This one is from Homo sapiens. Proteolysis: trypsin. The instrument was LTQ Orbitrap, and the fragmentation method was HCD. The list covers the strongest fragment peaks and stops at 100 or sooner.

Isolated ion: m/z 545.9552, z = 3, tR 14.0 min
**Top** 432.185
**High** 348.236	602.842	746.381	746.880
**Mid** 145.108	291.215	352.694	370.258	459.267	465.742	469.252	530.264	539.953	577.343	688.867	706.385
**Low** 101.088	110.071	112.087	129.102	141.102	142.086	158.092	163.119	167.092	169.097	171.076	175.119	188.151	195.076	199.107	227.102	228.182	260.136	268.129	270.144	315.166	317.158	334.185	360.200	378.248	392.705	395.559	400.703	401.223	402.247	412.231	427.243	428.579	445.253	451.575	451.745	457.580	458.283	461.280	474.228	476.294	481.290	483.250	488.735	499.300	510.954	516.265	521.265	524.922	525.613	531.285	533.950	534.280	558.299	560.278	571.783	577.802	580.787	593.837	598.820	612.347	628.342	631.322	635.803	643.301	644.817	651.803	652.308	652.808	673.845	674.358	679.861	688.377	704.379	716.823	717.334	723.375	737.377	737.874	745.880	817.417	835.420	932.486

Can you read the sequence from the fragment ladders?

A precursor at m/z 545.9552 with charge 3+ means a neutral mass of 1634.844 Da.

From the C-terminus, the y series, with water plus one proton (19.018) as its origin:
y1 291.215: +272.197 = K(+144.10)
y2 348.236: +57.021 = G
y3 476.294: +128.058 = Q
y4 577.343: +101.049 = T
y5 706.385: +129.042 = E
y6 835.420: +129.035 = E
y7 932.486: +97.066 = P
How far from the last y ion to MH+? 703.37 = a gap, not read here

Series: b; read from: N-terminus; start: a proton (1.007):
b1 260.136: +259.129 = D with the terminal +144.10
b2 317.158: +57.022 = G
b3 432.185: +115.027 = D
b4 704.379: +272.194 = K(+144.10)

The sequence assigned to this spectrum is (itraq4)-DGDK(itraq4)PEETQGK(itraq4), and its computed mass is 1634.848 Da.

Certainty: firm, 99%
What each peak is: y1 at 291.215 | y2 at 348.236 | y3 at 476.294 | y4 at 577.343 | y5 at 706.385 | y6 at 835.420 | y7 at 932.486 | y8^2+ at 602.842 | y10^2+ at 688.867 | b1 at 260.136 | b2 at 317.158 | b3 at 432.185 | b4 at 704.379 | b4^2+ at 352.694 | b5^2+ at 401.223 | b6^2+ at 465.742 | b7^2+ at 530.264 | b8^2+ at 580.787 | b9^2+ at 644.817 | y3-H2O at 458.283 | y3-NH3 at 459.267 | y5-H2O at 688.377 | y6-H2O at 817.417 | y8-H2O^2+ at 593.837 | y10-H2O^2+ at 679.861 | b5-NH3^2+ at 392.705 | b8-H2O^2+ at 571.783 | precursor-H2O^3+ at 539.953 | int PE-CO at 199.107 | int PE at 227.102 | int K(itraq4)P at 370.258 | int GDK(itraq4) at 445.253 | int K(itraq4)PE-H2O at 481.290 | int K(itraq4)PE at 499.300 | int K(itraq4)PEE at 628.342 | tag ion at 145.108